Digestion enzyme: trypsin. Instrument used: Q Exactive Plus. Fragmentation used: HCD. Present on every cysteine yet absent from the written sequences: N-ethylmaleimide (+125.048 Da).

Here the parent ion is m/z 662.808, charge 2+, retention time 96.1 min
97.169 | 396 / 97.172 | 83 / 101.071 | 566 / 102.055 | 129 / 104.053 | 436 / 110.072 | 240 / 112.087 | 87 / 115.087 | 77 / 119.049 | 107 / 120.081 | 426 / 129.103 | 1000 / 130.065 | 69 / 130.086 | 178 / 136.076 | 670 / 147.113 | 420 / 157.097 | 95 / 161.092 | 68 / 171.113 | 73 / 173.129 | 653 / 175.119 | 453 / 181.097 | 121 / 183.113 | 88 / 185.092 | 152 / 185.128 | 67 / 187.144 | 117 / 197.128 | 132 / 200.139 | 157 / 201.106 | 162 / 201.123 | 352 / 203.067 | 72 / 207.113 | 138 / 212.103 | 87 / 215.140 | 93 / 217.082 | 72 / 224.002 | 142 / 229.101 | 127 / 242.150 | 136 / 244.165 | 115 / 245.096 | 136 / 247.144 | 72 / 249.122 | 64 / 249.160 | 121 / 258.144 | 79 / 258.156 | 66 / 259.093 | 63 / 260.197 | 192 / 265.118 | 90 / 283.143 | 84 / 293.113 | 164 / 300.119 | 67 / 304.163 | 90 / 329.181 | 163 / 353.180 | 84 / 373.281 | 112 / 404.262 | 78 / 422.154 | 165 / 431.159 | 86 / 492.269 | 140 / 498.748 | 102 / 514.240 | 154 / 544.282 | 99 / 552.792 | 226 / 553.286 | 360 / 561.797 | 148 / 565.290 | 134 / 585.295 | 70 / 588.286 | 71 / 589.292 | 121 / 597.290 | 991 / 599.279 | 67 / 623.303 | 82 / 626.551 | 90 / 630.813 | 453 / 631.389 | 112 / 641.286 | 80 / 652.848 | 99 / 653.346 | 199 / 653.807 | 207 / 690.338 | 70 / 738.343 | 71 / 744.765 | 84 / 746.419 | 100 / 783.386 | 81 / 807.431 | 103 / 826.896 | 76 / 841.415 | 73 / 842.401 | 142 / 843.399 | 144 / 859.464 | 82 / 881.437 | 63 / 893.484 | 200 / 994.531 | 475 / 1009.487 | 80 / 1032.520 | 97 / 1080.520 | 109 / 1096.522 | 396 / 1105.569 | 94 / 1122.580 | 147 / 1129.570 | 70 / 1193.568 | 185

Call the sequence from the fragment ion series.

The precursor sits at m/z 662.808 with charge 2+, so the neutral mass is 1323.601 Da.

The y-ion series, read from the C-terminus, with a start of 19.018 (water plus a proton):
y1 147.113: +128.095 = K
y2 260.197: +113.084 = L/I
y3 373.281: +113.084 = L/I
y ion 807.431: +434.150 = a gap of unknown composition
y ion 1009.487: +202.056 = possibly D + S (order not shown)
y ion 1096.522: +87.035 = S
y ion 1193.568: +97.046 = P
Delta (MH+ - last y): 131.04 = M

The b ladder begins at 1.007 (a proton) and is read from the N-terminus:
b2 229.101: +228.094 = possibly D + L/I, or E + V, or M + P, or N + N (order not shown)
b4 431.159: +202.058 = possibly A + M, or D + S (order not shown)

Across the two ladders, b 431.159 to the complement of y 1009.487: 115.03 = D
Across the two ladders, b 431.159 to the complement of y 807.431: 87.03 = S

What the steps support is MPSDS(434.150 Da)LLK; they leave the rest open. I and L are not distinguished.

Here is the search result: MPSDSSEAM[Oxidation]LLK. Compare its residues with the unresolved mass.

The gap of 434.150 is SEAM[Oxidation], calculated 434.147.
The peptide's calculated mass is 1323.605 Da.

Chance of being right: 99%
Peak identities:
* 102.055 = imm E
* 104.053 = imm M
* 129.103 = y1-18
* 130.086 = y1-17
* 147.113 = y1
* 201.106 = a2
* 229.101 = b2
* 260.197 = y2
* 300.119 = internal PSD
* 373.281 = y3
* 431.159 = b4
* 565.290 = y11-64^2
* 588.286 = y11-18^2
* 597.290 = y11^2
* 630.813 = parent-64^2
* 653.807 = parent-18^2
* 807.431 = y7
* 1009.487 = y9
* 1032.520 = y10-64
* 1096.522 = y10
* 1129.570 = y11-64
* 1193.568 = y11